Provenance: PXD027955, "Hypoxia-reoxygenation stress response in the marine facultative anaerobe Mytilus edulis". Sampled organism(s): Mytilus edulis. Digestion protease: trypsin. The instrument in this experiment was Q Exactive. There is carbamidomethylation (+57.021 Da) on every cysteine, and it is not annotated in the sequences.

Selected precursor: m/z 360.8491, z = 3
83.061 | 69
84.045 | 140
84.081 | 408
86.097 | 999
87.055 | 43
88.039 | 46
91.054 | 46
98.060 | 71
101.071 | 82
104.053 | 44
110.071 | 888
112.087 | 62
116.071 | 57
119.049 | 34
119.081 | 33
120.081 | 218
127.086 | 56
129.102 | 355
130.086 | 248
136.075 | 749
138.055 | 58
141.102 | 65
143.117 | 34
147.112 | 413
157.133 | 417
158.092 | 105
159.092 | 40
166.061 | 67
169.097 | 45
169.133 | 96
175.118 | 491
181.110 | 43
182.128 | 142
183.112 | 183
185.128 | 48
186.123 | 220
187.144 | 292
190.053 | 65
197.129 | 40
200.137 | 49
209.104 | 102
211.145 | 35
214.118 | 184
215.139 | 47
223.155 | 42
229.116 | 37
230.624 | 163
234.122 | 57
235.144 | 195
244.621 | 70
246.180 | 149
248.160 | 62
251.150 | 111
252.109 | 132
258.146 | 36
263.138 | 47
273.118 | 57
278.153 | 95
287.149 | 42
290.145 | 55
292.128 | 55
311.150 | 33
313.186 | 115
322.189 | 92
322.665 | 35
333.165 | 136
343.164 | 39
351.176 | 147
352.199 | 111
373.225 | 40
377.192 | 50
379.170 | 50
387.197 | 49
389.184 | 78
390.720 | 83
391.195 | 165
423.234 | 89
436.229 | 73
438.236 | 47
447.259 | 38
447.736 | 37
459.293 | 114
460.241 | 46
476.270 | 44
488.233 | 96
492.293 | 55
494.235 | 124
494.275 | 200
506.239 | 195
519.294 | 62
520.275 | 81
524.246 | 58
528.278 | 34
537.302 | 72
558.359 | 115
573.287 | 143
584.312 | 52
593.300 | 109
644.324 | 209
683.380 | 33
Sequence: HNVHVGFDR [0.99]
Chemical formula: C47H69N17O13; Calculated monoisotopic mass: 1079.5261 Da; Mass error: -0.6 ppm; Explained intensity: 25%; Backbone bonds with an ion: 7 of 8; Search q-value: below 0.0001; Measured neutral mass: 1079.525 Da; Stretches of unproven order: H1-N2
Matched peaks: immonium N 87.055, immonium D 88.039, immonium H 110.071, immonium R-NH3 112.087, immonium F 120.081, y1-NH3 158.092, y1 175.118, b4 2+ 244.621, b2 252.109, y2-NH3 273.118, y2 290.145, b6 2+ 322.665, b3-H2O 333.165, b3 351.176, b7-H2O 2+ 387.197, a4 460.241, b4 488.233, y4 494.235, y5 593.300, b6 644.324